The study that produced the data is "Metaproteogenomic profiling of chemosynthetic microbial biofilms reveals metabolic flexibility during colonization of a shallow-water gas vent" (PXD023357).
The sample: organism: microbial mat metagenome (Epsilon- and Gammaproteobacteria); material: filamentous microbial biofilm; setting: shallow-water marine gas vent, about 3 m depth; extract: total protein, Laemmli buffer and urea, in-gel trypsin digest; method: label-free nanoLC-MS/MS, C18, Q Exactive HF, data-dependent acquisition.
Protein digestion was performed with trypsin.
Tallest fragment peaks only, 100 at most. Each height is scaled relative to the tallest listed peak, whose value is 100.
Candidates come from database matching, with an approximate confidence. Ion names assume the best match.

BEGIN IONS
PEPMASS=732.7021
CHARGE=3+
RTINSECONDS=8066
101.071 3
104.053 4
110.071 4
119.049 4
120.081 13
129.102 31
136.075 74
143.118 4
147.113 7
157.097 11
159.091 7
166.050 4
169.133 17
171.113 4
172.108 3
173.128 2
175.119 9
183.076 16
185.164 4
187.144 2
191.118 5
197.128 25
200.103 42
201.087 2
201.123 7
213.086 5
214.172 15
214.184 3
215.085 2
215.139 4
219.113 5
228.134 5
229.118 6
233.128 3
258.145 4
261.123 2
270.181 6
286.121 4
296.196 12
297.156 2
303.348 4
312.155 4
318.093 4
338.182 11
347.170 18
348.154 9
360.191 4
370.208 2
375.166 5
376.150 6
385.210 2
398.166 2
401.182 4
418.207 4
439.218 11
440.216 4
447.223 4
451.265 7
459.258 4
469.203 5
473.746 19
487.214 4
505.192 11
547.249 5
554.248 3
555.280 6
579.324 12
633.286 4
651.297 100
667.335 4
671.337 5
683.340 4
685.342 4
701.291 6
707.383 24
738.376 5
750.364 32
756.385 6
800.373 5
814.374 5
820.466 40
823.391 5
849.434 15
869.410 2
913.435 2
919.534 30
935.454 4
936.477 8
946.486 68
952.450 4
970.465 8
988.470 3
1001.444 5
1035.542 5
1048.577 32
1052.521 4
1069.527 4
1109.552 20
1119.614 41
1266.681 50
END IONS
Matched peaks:
147.113  y1 +K
439.218  y3 +YE
554.248  y4 +D
651.297  y5 +P
750.364  y6 +V
849.434  y7 +V
946.486  y8 +P
473.746  y8^2
1109.552  y9 +Y
555.280  y9^2
157.097  b2 +GV
270.181  b3 +L
385.210  b4 +N[+0.9840]
756.385  b9
988.470  b11 +MT
258.145  y2-H2O
633.286  y5-H2O
667.335  b8-H2O
738.376  b9-H2O
869.410  b10-H2O
970.465  b11-H2O
1069.527  b12-H2O
129.102  a2
169.133  int PV-CO
173.128  int TV-CO
197.128  int PV
201.123  int TV
213.086  int PD
229.118  int LN[+0.9840]
233.128  int YP-CO
261.123  int YP
296.196  int PVV
312.155  int VPD
360.191  int VYP
375.166  int AAMT
376.150  int PDY
459.258  int VYPV
505.192  int PDYE
671.337  int PVVPDY
104.053  immonium M
136.075  immonium Y
Top candidate: GVLN[+0.9840]GTAAAMTVYPVVPDYEK, probability 98%
Chemical formula: C99H154N22O32S
Calculated monoisotopic mass: 2195.0820 Da
Error: +1.1 ppm
Matched intensity: 51%
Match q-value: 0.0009
Precursor neutral mass: 2195.084 Da
Order not shown by the fragments: G1-V2, G5-A9, M10-T11, Y19-E20